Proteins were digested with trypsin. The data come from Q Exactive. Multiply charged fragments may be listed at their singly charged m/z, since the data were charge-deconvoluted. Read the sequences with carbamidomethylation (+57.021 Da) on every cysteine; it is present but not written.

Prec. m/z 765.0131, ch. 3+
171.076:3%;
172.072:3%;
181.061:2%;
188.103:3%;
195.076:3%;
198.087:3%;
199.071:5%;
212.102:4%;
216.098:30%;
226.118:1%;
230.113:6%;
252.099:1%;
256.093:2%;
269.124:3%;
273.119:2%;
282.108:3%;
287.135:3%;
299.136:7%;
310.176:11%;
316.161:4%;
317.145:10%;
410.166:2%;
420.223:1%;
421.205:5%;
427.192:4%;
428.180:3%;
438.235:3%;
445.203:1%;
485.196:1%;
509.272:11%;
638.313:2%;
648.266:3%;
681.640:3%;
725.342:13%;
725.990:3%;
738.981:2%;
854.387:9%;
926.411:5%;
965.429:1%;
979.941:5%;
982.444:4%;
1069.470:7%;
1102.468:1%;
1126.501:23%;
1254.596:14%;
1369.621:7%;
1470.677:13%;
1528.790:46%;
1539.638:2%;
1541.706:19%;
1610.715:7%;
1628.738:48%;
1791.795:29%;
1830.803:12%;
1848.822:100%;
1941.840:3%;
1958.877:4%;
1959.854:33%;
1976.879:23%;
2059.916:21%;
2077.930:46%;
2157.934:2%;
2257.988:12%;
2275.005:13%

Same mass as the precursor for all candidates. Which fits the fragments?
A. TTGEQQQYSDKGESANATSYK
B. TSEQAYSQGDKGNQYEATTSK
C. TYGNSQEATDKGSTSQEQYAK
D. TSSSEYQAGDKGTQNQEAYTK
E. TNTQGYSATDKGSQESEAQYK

E, namely TNTQGYSATDKGSQESEAQYK. The b and y ion matches total 4 for A, 2 for B, 2 for C, 0 for D and 21 for E.

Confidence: 0.99
Peak assignments: 188.103 is a2, 198.087 is b2-H2O, 199.071 is b2-NH3, 212.102 is int. TQ-H2O, 216.098 is b2, 230.113 is int. TQ, 269.124 is int. TQG-H2O, 273.119 is int. GSQ, 287.135 is int. TQG, 299.136 is b3-H2O, 310.176 is y2, 317.145 is b3, 420.223 is y3-H2O, 421.205 is y3-NH3, 427.192 is b4-H2O, 428.180 is b4-NH3, 438.235 is y3, 445.203 is b4, 485.196 is b5-NH3, 509.272 is y4, 638.313 is y5, 648.266 is b6-NH3, 725.342 is y6, 854.387 is y7, 979.941 is y18-H2O++, 982.444 is y8, 1069.470 is y9, 1126.501 is y10, 1254.596 is y11, 1369.621 is y12, 1470.677 is y13, 1541.706 is y14, 1610.715 is y15-H2O, 1628.738 is y15, 1791.795 is y16, 1830.803 is y17-H2O, 1848.822 is y17, 1958.877 is y18-H2O, 1959.854 is y18-NH3, 1976.879 is y18, 2059.916 is y19-H2O, 2077.930 is y19